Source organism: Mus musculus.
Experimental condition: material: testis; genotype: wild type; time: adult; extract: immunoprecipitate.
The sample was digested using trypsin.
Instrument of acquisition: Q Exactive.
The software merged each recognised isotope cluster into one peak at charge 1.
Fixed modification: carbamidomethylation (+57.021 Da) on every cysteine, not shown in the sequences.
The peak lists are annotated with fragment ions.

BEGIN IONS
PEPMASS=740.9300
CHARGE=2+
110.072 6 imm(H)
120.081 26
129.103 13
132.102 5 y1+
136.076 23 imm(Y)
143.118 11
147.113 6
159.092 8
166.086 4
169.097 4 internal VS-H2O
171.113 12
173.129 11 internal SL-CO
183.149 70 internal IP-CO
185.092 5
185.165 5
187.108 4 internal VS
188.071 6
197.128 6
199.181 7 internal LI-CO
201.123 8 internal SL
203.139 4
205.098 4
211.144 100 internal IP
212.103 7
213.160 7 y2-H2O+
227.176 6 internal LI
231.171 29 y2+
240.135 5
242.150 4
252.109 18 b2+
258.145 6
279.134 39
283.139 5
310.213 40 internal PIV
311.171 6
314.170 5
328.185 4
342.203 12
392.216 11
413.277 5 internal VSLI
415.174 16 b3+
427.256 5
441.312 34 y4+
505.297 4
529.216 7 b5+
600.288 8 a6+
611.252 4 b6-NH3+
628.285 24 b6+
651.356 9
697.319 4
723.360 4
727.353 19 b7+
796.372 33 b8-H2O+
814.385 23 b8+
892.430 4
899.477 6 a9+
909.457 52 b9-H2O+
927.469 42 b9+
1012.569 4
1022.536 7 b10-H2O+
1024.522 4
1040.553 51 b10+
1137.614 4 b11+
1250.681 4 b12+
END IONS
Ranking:
  NHYGGVVSLIPIVL (almost certain)
Elemental formula: C70H113N17O18
Calculated mass: 1479.8449 Da
Mass error: +0.3 ppm
Matched intensity: 73%
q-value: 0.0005
Source protein: Sperm acrosome-associated protein 9 (Spaca9, Q7TPM5)
Protein positions: 132-145
Protein's organism: Mus musculus
Precursor neutral mass: 1479.845 Da
Termini: one end was not made by the enzyme
Residues the ladder does not order: N1-H2